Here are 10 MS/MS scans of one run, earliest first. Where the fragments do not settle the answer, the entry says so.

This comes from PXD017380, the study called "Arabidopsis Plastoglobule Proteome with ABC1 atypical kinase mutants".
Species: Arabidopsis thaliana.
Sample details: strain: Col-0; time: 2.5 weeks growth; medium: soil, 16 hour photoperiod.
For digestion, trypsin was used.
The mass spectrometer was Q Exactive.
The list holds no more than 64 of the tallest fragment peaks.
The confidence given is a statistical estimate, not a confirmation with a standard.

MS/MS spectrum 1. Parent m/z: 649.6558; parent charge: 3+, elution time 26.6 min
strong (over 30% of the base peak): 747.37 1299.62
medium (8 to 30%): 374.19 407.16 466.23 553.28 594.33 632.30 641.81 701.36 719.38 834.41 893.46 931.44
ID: YENLKPPSSPSPTAS[Formyl]STR
Estimated confidence: less likely, 10%
Next best: YENLKPPSSPSPTASS[Formyl]TR (less likely, 10%); YENLKPPSSPSPT[Formyl]ASSTR (less likely, 5%); YENLKPPSSPSPTASST[Formyl]R (less likely, 5%); another sequence or form (more likely than not, 70%)
The doubt is over which residue is modified.
Marked peaks for the leading candidate: y7 (747.37); y7^2 (374.19); y8 +S (834.41); y9 +P (931.44); y9^2 (466.23); y13 (1299.62); b3 +YEN (407.16); y6-H2O (632.30); y13-NH3^2 (641.81)

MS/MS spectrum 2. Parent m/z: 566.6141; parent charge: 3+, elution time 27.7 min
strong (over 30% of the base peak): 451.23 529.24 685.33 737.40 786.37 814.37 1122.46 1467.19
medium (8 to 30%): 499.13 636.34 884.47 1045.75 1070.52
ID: NREEVGEFTK[Carbamidomethyl]FER
Estimated confidence: more likely than not, 75%
Next best: another sequence or form (less likely, 25%)
Marked peaks: y3 +FER (451.23); y4 +K[Carbamidomethyl] (636.34); y5 +T (737.40); y6 +F (884.47); y8 +GE (1070.52); b4 (529.24); b6 +VG (685.33); b7 +E (814.37); a7 (786.37)

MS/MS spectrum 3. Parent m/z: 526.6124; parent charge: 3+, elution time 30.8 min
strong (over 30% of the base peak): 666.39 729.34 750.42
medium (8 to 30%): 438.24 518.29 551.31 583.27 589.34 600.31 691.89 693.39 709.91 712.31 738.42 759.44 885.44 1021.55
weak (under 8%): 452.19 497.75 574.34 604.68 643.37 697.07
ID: KDELNEVGAAIYQK
Estimated confidence: highly likely, 90%
Next best: none
Chemical formula: C69H112N18O24
Share of listed intensity explained: 46%
Marked peaks: y3 +YQK (438.24); y4 +I (551.31); y6 +AA (693.39); y7 +G (750.42); b5 (600.31); b6 +E (729.34); b8 +VG (885.44); b5-NH3 (583.27); b6-NH3 (712.31)

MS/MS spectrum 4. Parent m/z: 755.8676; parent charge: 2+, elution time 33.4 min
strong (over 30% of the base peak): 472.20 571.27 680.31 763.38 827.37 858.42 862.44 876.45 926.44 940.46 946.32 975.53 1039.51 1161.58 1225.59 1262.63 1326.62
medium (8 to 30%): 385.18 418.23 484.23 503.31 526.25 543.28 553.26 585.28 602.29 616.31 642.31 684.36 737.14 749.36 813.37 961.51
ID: SPTGEVIFGGE[Methyl]TM[Oxidation]R
Estimated confidence: less likely, 35%
Next best: another sequence or form (more likely than not, 65%)
Marked peaks: y6 (680.31); y7 +F (827.37); y8 +I (940.46); y9 +V (1039.51); y11 +GE (1225.59); y12 +T (1326.62); b5 (472.20); b6 +V (571.27); b7 +I (684.36); y6-CH4SO (616.31); y8-CH4SO (876.45); y9-CH4SO (975.53); y11-CH4SO (1161.58); y12-CH4SO (1262.63); b6-H2O (553.26); a6 (543.28)

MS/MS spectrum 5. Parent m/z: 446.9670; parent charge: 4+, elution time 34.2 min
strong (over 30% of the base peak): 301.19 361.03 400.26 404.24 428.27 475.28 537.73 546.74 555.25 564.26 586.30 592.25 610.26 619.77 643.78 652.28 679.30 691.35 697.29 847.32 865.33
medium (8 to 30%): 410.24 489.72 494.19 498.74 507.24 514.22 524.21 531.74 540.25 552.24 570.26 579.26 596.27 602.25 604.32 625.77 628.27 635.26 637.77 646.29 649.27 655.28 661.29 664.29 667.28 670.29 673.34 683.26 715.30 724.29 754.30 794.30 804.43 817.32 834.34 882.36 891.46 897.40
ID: VSAGLAENQSLSEAWAK and an aluminium ion in place of three protons (+23.958 Da), position not fixed by the fragments
Estimated confidence: highly likely, 90%
Next best: none
Protein: Photosystem II CP47 reaction center protein (psbB, P56777)
Marked peaks: y3 +WAK (404.24); y4 +A (475.28); y5 +E (604.32); y6 +S (691.35); y7 +L (804.43); y8 +S (891.46); y11^2 +E[Cation:Al]NQ (643.78); y12^2 +A (679.30); b7 (652.28); y5-H2O (586.30); y6-H2O (673.34); y11-NH3^2 (635.26); y12-H2O^2 (670.29); b5-H2O (410.24)

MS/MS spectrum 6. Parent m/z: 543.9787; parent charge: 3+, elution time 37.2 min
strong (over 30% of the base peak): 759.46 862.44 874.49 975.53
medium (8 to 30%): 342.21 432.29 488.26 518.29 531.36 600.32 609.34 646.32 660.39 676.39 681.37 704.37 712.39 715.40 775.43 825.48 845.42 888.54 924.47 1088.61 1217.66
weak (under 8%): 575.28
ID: SLLVELISAK[Carbamidomethyl]TDQR
Estimated confidence: less likely, 35%
Next best: another sequence or form (more likely than not, 65%)
Marked peaks: y5 (704.37); y7 +SA (862.44); y8 +I (975.53); y8^2 (488.26); y9 +L (1088.61); y10 +E (1217.66); y10^2 (609.34); y12^2 +LV (715.40); y7-NH3 (845.42); y10-H2O^2 (600.32)

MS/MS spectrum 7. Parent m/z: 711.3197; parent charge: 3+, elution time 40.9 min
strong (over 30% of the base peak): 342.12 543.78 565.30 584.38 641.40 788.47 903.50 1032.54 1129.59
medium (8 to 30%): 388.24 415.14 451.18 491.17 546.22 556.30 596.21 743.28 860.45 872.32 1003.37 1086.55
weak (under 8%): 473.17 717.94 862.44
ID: YE[Methyl]C[Carbamidomethyl]EFEMPEDFGPVGAIK
Estimated confidence: about even, 45%
Next best: YEC[Carbamidomethyl]E[Methyl]FEMPEDFGPVGAIK (about even, 45%)
The doubt is over which residue is modified.
Marked peaks for the leading candidate: y6 (584.38); y7 +G (641.40); y8 +F (788.47); y9 +D (903.50); y10 +E (1032.54); y11 +P (1129.59); y11^2 (565.30); b4 (596.21); b5 +F (743.28); b6 +E (872.32); b7 +M (1003.37); y11-H2O^2 (556.30); internal PEDFG (546.22)

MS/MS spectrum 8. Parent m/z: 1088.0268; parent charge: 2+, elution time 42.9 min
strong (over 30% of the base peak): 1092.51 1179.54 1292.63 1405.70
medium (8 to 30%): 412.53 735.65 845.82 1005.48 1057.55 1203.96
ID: TSYGFDVLLSSTS[Formyl]GPAFNAGR
Estimated confidence: less likely, 25%
Next best: TSYGFDVLLSST[Formyl]SGPAFNAGR (less likely, 10%); another sequence or form (more likely than not, 65%)
The doubt is over which residue is modified.
Marked peaks for the leading candidate: y10 (1005.48); y11 +S (1092.51); y12 +S (1179.54); y13 +L (1292.63); y14 +L (1405.70)

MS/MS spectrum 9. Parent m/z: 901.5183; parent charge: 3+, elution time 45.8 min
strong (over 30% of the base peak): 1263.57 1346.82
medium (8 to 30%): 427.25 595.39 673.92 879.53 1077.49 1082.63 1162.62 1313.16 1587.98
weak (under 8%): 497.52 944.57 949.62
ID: AIQNLFEEGIQLPK[Carbamidomethyl]DAGLLPLLPR
Estimated confidence: less likely, 35%
Next best: another sequence or form (more likely than not, 65%)
Marked peaks: y5 (595.39); y9 (949.62); y12 +PK[Carbamidomethyl]D (1346.82); y12^2 (673.92); y14 +QL (1587.98); y16^2 +GI (879.53)

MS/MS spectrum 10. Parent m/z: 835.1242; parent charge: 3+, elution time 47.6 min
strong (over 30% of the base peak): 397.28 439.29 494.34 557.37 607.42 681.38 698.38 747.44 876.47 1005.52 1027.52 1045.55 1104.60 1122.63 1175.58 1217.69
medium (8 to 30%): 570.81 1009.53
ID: QTLAGLNPYSIQLVEEW[Trp->Kynurenin]PLISK
Estimated confidence: about even, 40%
Next best: another sequence or form (about even, 60%)
Marked peaks: y5 (557.37); y6 +W[Trp->Kynurenin] (747.44); y8 +EE (1005.52); y9 +V (1104.60); y10 +L (1217.69); b7 (698.38); b10 +PYS (1045.55); b10-H2O (1027.52)